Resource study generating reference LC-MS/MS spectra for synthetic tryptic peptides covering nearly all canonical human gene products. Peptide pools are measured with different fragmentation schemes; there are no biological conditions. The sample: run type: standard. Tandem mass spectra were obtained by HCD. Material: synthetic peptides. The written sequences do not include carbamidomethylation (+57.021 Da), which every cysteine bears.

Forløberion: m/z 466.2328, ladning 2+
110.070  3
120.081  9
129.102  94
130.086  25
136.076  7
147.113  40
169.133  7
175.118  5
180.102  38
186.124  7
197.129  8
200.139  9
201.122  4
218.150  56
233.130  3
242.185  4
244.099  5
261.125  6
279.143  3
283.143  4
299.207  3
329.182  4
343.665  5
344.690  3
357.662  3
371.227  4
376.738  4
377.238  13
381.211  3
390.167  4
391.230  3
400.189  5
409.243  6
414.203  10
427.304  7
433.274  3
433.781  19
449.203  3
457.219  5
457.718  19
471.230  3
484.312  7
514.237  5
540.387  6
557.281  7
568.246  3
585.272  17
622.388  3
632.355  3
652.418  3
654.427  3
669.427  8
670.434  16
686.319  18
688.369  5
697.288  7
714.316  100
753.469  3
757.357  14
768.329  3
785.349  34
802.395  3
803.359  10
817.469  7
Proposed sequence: NERNAEAK
Estimated probability: 0.99
Chemical formula: C36H62N14O15 | Mass error: -0.9 ppm | Backbone bonds with an ion: 6 of 7 | Order taken from the database: N1-E2
Interpreted peaks: {"129.10": "y1-H2O", "130.09": "y1-NH3", "147.11": "y1", "200.14": "y2-H2O", "201.12": "y2-NH3", "218.15": "y2", "329.18": "y3-H2O", "344.69": "y6++", "357.66": "b6++", "400.19": "b3", "457.72": "parent-NH3++", "471.23": "int ERNA", "514.24": "b4", "557.28": "a5", "568.25": "b5-NH3", "585.27": "b5", "686.32": "a6", "688.37": "y6", "697.29": "b6-NH3", "714.32": "b6", "757.36": "a7", "768.33": "b7-NH3", "785.35": "b7"}